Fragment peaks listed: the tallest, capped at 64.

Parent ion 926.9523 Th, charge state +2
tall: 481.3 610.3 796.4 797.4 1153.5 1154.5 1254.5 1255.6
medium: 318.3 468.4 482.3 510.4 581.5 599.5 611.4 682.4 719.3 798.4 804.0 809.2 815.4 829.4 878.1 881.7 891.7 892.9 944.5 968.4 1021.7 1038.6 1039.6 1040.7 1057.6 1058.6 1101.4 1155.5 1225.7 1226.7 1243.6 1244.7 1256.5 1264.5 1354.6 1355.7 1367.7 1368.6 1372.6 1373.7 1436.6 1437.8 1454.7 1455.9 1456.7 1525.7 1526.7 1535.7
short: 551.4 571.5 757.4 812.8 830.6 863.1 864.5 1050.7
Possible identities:
* IDVASLTDELWEYGNK: 0.99
Formula: C83H125N19O29
Precursor error: +0.5 ppm
Intensity explained: 68%
Backbone bonds with an ion: 12 of 15
Protein's organism: Trypanosoma cruzi
Precursor neutral mass: 1851.890 Da
Order taken from the database: I1-D2, G14-K16
Identified fragments:
  318.3 y3
  481.3 y4
  610.3 y5
  796.4 y6
  1038.6 y8
  1153.5 y9
  1254.5 y10
  1367.7 y11
  1454.7 y12
  1525.7 y13
  812.8 y14^2+
  599.5 b6
  815.4 b8
  944.5 b9
  1057.6 b10
  1243.6 b11
  1372.6 b12
  1535.7 b13
  682.4 b7-H2O
  1225.7 b11-H2O
  1354.6 b12-H2O
  571.5 a6
  482.3 y4 13C
  611.4 y5 13C
  797.4 y6 13C
  1058.6 b10 13C
  1154.5 y9 13C
  1244.7 b11 13C
  1255.6 y10 13C
  1355.7 b12-H2O 13C
  1368.6 y11 13C
  1373.7 b12 13C
  1526.7 y13 13C

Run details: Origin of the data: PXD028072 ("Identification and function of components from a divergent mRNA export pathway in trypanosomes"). The sample material stems from Trypanosoma cruzi Dm28c. Experimental condition: strain: Dm28c; genotype: wild type. Digestion was done with trypsin. Spectrometer: LTQ Orbitrap XL ETD. The fragment scans are low resolution (about ±0.5 m/z).